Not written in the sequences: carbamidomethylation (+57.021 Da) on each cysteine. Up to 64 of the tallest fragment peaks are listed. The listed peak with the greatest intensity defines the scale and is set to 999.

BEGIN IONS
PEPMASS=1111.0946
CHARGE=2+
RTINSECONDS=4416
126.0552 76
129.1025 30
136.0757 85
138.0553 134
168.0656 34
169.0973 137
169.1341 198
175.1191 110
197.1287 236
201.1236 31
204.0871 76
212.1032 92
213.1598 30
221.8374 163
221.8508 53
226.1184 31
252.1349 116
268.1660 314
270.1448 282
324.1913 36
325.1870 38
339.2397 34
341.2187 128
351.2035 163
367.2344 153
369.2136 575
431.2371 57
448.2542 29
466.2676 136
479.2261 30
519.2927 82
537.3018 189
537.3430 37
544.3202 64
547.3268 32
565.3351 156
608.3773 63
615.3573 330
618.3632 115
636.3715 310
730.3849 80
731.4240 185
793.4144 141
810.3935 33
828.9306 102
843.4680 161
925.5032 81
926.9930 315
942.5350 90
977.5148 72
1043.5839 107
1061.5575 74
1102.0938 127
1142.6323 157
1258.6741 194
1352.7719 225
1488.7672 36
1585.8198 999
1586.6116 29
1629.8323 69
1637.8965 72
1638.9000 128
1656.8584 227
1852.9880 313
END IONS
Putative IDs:
#1 VPATPVAPTESQTVLDALQQR (0.99)
Modifications: none | Formula: C96H161N27O33 | Theoretical neutral mass: 2220.1750 Da | Explained intensity: 77% | Taxon: Homo sapiens | Measured neutral mass: 2220.175 Da | Residues the ladder does not order: T9-E10, S11-Q12
Interpreted peaks:
- 175.12: y1
- 431.24: y3
- 544.32: y4
- 615.36: y5
- 730.38: y6
- 843.47: y7
- 942.54: y8
- 1043.58: y9
- 1258.67: y11
- 1488.77: y13
- 1585.82: y14
- 793.41: y14^2
- 1656.86: y15
- 828.93: y15^2
- 1852.99: y17
- 926.99: y17^2
- 977.51: y18^2
- 1061.56: y20^2
- 197.13: b2
- 268.17: b3
- 369.21: b4
- 466.27: b5
- 565.34: b6
- 636.37: b7
- 925.50: y8-17
- 351.20: b4-18
- 448.25: b5-18
- 547.33: b6-18
- 618.36: b7-18
- 169.13: a2
- 341.22: a4
- 537.34: a6
- 608.38: a7
- 1102.09: p-18^2
- 169.10: internal PA
- 201.12: internal TV
- 252.13: internal PAT-18
- 270.14: internal PAT
- 537.30: internal PATPVA
Further peaks fit a co-eluting peptide: LVGTPNPSTPLPNTVPQFIAR, 2+, precursor 1110.11. Ions: b2 213.16, y6 731.42, y10 1142.63, y12 1352.77, y15 1637.90

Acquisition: Source organism: Homo sapiens. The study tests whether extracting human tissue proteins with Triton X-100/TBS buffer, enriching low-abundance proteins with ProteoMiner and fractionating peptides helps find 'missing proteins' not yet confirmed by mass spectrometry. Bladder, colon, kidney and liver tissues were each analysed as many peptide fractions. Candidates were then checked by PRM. Sample details: material: kidney tissue; method: LC-MS/MS, Q Exactive HF. Ion dissociation was performed by HCD.